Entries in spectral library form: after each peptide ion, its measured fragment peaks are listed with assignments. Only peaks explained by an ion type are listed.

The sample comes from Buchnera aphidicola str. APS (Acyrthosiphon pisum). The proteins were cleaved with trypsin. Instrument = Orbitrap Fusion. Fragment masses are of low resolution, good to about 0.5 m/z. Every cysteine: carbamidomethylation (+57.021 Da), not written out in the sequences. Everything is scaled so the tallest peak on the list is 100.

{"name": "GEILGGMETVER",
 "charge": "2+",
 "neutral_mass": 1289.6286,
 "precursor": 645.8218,
 "data": [[157.13, 7, "y1-H2O"], [159.04, 9, "a2"], [169.12, 5, "b2-H2O"], [175.19, 11, "y1"], [187.10, 27, "b2"], [300.18, 28, "b3"], [304.23, 4, "y2"], [403.32, 5, "y3"], [504.34, 9, "y4"], [633.38, 8, "y5"], [764.40, 5, "y6"], [821.44, 21, "y7"], [822.39, 5, "y7 13C"], [878.44, 100, "y8"], [879.43, 23, "y8 13C"], [991.60, 43, "y9"], [992.54, 9, "y9 13C"], [1104.66, 8, "y10"]]}
Confidence: 99%

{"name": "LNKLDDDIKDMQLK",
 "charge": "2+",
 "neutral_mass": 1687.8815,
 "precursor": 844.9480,
 "data": [[129.16, 100, "y1-H2O"], [147.10, 36, "y1"], [243.19, 26, "y2-NH3"], [260.05, 31, "y2"], [339.23, 16, "b3-NH3"], [356.20, 20, "b3"], [469.34, 24, "b4"], [519.16, 20, "y4"], [566.25, 17, "b5-H2O"], [731.65, 38, "y12^2"], [875.49, 27, "y7"], [990.48, 22, "y8"], [1220.64, 15, "y10"]]}
Confidence: 99%

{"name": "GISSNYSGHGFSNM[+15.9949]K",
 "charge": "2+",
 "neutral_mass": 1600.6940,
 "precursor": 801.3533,
 "data": [[129.11, 42, "y1-H2O"], [143.18, 100, "a2"], [171.07, 39, "b2"], [230.19, 18, "a3"], [258.21, 34, "b3"], [294.17, 26, "y2"], [605.28, 15, "b6-NH3"], [629.27, 27, "y11^2"], [699.32, 20, "y6"], [716.28, 20, "y13^2"], [792.60, 55, "precursor-H2O^2"], [893.45, 38, "y8"], [903.50, 18, "b9"], [980.53, 30, "y9"], [1143.40, 19, "y10"]]}
Confidence: 99%

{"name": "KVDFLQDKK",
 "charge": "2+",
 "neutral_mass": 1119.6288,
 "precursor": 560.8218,
 "data": [[120.13, 9, "immonium F"], [129.08, 100, "y1-H2O"], [147.12, 31, "y1"], [228.19, 10, "b2"], [275.28, 30, "y2"], [315.26, 10, "a3"], [372.23, 10, "y3-H2O"], [447.35, 12, "y7^2"], [518.32, 9, "y4"], [778.49, 18, "y6"], [829.54, 12, "b7-NH3"], [846.48, 19, "b7"], [893.53, 34, "y7"], [894.58, 17, "y7 13C"], [992.61, 29, "y8"]]}
Confidence: 99%

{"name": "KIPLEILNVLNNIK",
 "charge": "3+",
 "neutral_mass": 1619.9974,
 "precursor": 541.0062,
 "data": [[129.17, 48, "y1-H2O"], [147.07, 19, "y1"], [242.19, 18, "b2"], [260.18, 12, "y2"], [374.19, 19, "y3"], [488.41, 49, "y4"], [553.46, 14, "a5"], [581.43, 34, "b5"], [601.36, 100, "y5"], [602.36, 21, "y5 13C"], [666.50, 29, "a6"], [694.48, 66, "b6"], [695.45, 17, "b6 13C"], [700.48, 39, "y6"], [701.55, 16, "y6 13C"], [814.57, 61, "y7"], [815.60, 19, "y7 13C"], [921.72, 19, "b8"], [922.66, 13, "b8 13C"], [927.59, 16, "y8"]]}
Confidence: 99%

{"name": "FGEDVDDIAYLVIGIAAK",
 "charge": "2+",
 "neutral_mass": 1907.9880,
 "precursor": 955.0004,
 "data": [[129.13, 54, "y1-H2O"], [147.02, 57, "y1"], [177.06, 56, "a2"], [187.08, 55, "b2-H2O"], [205.11, 97, "b2"], [289.15, 48, "y3"], [334.19, 47, "b3"], [449.25, 100, "b4"], [459.29, 82, "y5"], [663.29, 56, "b6"], [784.61, 48, "y8"], [1018.71, 75, "y10"], [1361.77, 76, "y13"]]}
Confidence: 99%